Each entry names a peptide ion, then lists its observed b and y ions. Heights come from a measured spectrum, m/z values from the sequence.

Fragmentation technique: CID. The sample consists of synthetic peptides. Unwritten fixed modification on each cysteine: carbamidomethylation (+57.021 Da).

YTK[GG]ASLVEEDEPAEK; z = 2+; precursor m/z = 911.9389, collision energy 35
276.155  20 = y2
347.193  40 = y3
444.245  599 = y4
503.764  10 = b8++
507.256  280 = b3
573.288  270 = y5
578.293  320 = b4
579.780  10 = y10++
625.799  20 = b10++
665.325  130 = b5
688.315  200 = y6
690.320  10 = b11++
774.365  10 = b13++
778.409  380 = b6
779.883  719 = y13++
817.357  310 = y7
830.407  160 = y14++
838.886  50 = b14++
877.478  659 = b7
946.400  999 = y8
1006.520  190 = b8
1045.468  759 = y9
1135.563  100 = b9
1158.552  350 = y10
1245.584  889 = y11
1250.590  270 = b10
1316.622  649 = y12
1379.633  370 = b11
1476.685  10 = b12
1547.722  40 = b13
1558.760  20 = y13
1659.807  10 = y14
1676.765  80 = b14

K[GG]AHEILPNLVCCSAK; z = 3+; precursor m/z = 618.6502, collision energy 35
305.182  10 = y3
313.125  10 = y5++
314.182  10 = b2
347.188  10 = b5++
362.659  40 = y6++
403.730  120 = b6++
419.202  30 = y7++
451.241  10 = b3
452.256  50 = b7++
465.213  50 = y4
509.277  160 = b8++
524.749  999 = y9++
565.819  430 = b9++
580.284  40 = b4
581.291  90 = y10++
625.243  180 = y5
693.368  60 = b5
695.369  50 = b11++
702.355  10 = y12++
724.312  290 = y6
770.884  20 = y13++
775.384  20 = b12++
806.452  470 = b6
818.900  30 = b13++
837.396  60 = y7
854.419  50 = b14++
951.439  30 = y8
1017.548  20 = b8
1048.491  50 = y9
1130.632  10 = b9

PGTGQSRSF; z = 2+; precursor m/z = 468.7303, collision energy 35
155.081  300 = b2
166.086  200 = y1
253.118  200 = y2
256.129  300 = b3
313.151  200 = b4
342.675  400 = b7++
386.191  699 = b8++
391.693  200 = y7++
409.219  200 = y3
420.204  300 = y8++
441.209  400 = b5
496.251  999 = y4
624.310  400 = y5
681.331  999 = y6
684.342  200 = b7
782.379  999 = y7
839.401  899 = y8

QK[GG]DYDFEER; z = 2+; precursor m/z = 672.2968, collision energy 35
304.162  669 = y2
325.151  20 = b4++
371.204  70 = b2
429.685  80 = y6++
433.204  420 = y3
486.231  50 = b3
487.199  30 = y7++
580.273  999 = y4
585.241  20 = b8++
608.267  230 = y8++
649.294  170 = b4
695.299  729 = y5
764.321  110 = b5
858.363  549 = y6
911.389  30 = b6
973.390  889 = y7
1040.432  80 = b7
1169.475  30 = b8

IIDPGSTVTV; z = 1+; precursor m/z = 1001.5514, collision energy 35
496.277  20 = b5
583.309  50 = b6
660.356  769 = y7
684.356  160 = b7
775.383  270 = y8
783.425  999 = b8
884.472  360 = b9

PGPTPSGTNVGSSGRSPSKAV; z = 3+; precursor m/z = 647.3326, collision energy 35
353.182  80 = b4
444.749  10 = y9++
488.265  10 = y10++
501.303  20 = y5
516.775  30 = y11++
623.331  10 = y13++
676.831  20 = b15++
702.365  40 = y15++
720.347  30 = b16++
744.436  30 = y7
745.882  60 = y16++
794.408  999 = y17++
801.458  30 = y8
809.379  60 = b9
812.390  100 = b18++
844.932  140 = y18++
876.437  410 = b19++
888.490  30 = y9
893.458  230 = y19++
908.447  20 = b10
921.969  170 = y20++
975.522  30 = y10
1032.543  70 = y11

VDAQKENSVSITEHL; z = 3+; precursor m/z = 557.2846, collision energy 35
199.605  60 = y3++
215.103  70 = b2
269.161  40 = y2
271.650  10 = b5++
286.140  30 = b3
306.671  10 = y5++
350.187  40 = y6++
393.193  30 = b7++
398.203  170 = y3
399.721  90 = y7++
414.198  110 = b4
436.709  150 = b8++
443.237  110 = y8++
486.243  300 = b9++
499.251  350 = y4
500.259  230 = y9++
529.759  669 = b10++
542.293  140 = b5
586.301  50 = b11++
612.335  150 = y5
628.828  60 = y11++
636.825  60 = b12++
671.336  30 = b6
692.857  100 = y12++
699.367  999 = y6
701.346  120 = b13++
728.376  490 = y13++
769.876  120 = b14++
785.379  100 = b7
798.436  90 = y7
872.411  100 = b8
885.468  70 = y8
971.479  40 = b9

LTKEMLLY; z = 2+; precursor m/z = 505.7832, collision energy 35
182.081  440 = y1
215.139  100 = b2
295.165  340 = y2
343.234  40 = b3
358.704  30 = b6++
408.249  60 = y3
415.246  230 = b7++
449.241  20 = y7++
472.277  20 = b4
539.290  10 = y4
603.317  110 = b5
668.332  20 = y5
716.401  390 = b6
796.427  300 = y6
829.485  999 = b7
897.475  70 = y7

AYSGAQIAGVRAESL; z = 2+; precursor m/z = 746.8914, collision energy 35
219.134  30 = y2
235.108  20 = b2
322.140  30 = b3
348.177  20 = y3
379.161  10 = b4
419.214  50 = y4
450.198  70 = b5
522.296  10 = y10++
537.788  40 = b11++
557.814  40 = y11++
573.307  40 = b12++
575.315  999 = y5
578.257  130 = b6
586.325  10 = y12++
629.841  240 = y13++
637.828  410 = b13++
674.383  230 = y6
681.344  330 = b14++
691.341  390 = b7
711.373  30 = y14++
731.405  729 = y7
762.378  240 = b8
802.442  889 = y8
819.400  80 = b9
915.526  340 = y9
918.468  589 = b10
1043.584  220 = y10
1074.569  240 = b11
1114.621  40 = y11
1145.606  90 = b12
1171.643  100 = y12
1258.675  80 = y13
1274.649  140 = b13

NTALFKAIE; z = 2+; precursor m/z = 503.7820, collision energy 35
148.060  150 = y1
216.098  759 = b2
230.642  20 = y4++
261.145  100 = y2
287.135  440 = b3
332.182  40 = y3
338.195  20 = b6++
373.713  10 = b7++
396.237  20 = y7++
400.219  450 = b4
430.255  140 = b8++
446.761  80 = y8++
460.277  260 = y4
547.287  110 = b5
607.345  869 = y5
675.382  50 = b6
720.429  999 = y6
746.420  240 = b7
791.466  989 = y7
859.504  999 = b8

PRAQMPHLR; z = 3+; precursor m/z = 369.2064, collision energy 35
175.119  80 = y1
213.135  150 = y3++
227.132  190 = b4++
254.161  340 = b2
261.661  549 = y4++
288.203  230 = y2
292.652  60 = b5++
325.198  40 = b3
327.181  60 = y5++
341.179  90 = b6++
391.211  20 = y6++
409.708  100 = b7++
425.262  360 = y3
426.729  130 = y7++
453.257  689 = b4
466.250  40 = b8++
504.780  40 = y8++
522.315  999 = y4
584.297  310 = b5
653.355  40 = y5

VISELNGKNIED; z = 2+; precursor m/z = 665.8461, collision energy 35
213.160  30 = b2
263.087  80 = y2
300.192  20 = b3
376.171  20 = y3
429.234  60 = b4
478.264  40 = b9++
490.214  40 = y4
534.806  160 = b10++
542.318  250 = b5
559.770  90 = y10++
599.327  999 = b11++
616.312  30 = y11++
618.309  60 = y5
656.361  360 = b6
675.331  110 = y6
713.383  10 = b7
789.374  170 = y7
841.478  60 = b8
902.458  60 = y8
955.521  100 = b9
1031.500  30 = y9
1068.605  490 = b10
1118.532  210 = y10
1197.647  10 = b11

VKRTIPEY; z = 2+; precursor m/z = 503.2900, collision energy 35
182.081  70 = y1
228.171  30 = b2
311.124  30 = y2
348.232  50 = b6++
384.272  40 = b3
389.708  90 = y6++
408.177  729 = y3
412.753  829 = b7++
453.756  70 = y7++
485.319  90 = b4
521.261  20 = y4
598.404  999 = b5
695.456  70 = b6
778.409  100 = y6
824.499  180 = b7

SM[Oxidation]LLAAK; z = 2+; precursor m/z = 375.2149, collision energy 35
147.113  120 = y1
201.639  80 = y4++
218.150  170 = y2
235.075  280 = b2
258.181  20 = y5++
289.187  200 = y3
331.699  170 = y6++
348.159  200 = b3
402.271  220 = y4
461.243  100 = b4
515.355  999 = y5
532.280  50 = b5
603.317  60 = b6
662.391  20 = y6